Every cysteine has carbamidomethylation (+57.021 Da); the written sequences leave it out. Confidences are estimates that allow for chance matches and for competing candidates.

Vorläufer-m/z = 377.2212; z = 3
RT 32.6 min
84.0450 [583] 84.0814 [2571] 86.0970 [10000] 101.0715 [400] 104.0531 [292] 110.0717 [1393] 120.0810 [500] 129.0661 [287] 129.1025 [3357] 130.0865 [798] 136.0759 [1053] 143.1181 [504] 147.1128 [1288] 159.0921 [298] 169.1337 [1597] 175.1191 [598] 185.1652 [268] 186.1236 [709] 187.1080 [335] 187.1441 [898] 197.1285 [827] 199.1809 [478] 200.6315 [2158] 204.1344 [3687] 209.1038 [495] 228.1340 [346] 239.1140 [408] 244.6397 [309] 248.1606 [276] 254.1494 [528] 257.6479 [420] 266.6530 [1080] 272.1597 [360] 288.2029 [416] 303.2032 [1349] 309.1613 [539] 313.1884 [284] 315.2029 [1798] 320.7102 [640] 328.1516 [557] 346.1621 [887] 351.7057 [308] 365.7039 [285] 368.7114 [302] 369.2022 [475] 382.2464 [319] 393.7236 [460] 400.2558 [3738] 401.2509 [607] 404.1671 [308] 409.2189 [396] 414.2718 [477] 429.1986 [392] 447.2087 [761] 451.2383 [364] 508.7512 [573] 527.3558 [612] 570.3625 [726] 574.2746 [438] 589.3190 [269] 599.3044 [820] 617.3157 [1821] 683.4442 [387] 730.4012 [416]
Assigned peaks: 84.0814 immonium K-NH3, 86.0970 immonium L/I, 110.0717 immonium H, 129.1025 y1-H2O, 130.0865 y1-NH3, 147.1128 y1, 169.1337 int. PV-CO, 186.1236 y2-H2O, 187.1080 y2-NH3, 197.1285 int. PV, 200.6315 y4 2+, 204.1344 y2, 209.1038 b2, 239.1140 int. HT, 254.1494 int. PVG, 272.1597 int. TLG, 303.2032 y3, 309.1613 b6 2+, 328.1516 b3-H2O, 346.1621 b3, 365.7039 b7 2+, 382.2464 y4-H2O, 400.2558 y4, 409.2189 int. HTLG, 429.1986 b4-H2O, 447.2087 b4, 570.3625 y6, 589.3190 a6, 599.3044 b6-H2O, 617.3157 b6, 683.4442 y7, 730.4012 b7
Candidate peptides:
1) AHHTLGLPVGK | 99%
PTMs: none | Calculated mass: 1128.6404 Da | Bonds covered: 9 of 10 | From protein: NADH-cytochrome b5 reductase 1 (CYB5R1, Q9UHQ9) | Position in protein: 71-81 | Observed mass: 1128.642 Da | Termini: one end was not made by the enzyme

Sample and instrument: Sampled organism(s): Homo sapiens. Conditions of this sample: material: healthy skin; clinical group: healthy volunteer. The digestion used trypsin. Spectra were acquired by HCD fragmentation; the instrument was Q Exactive.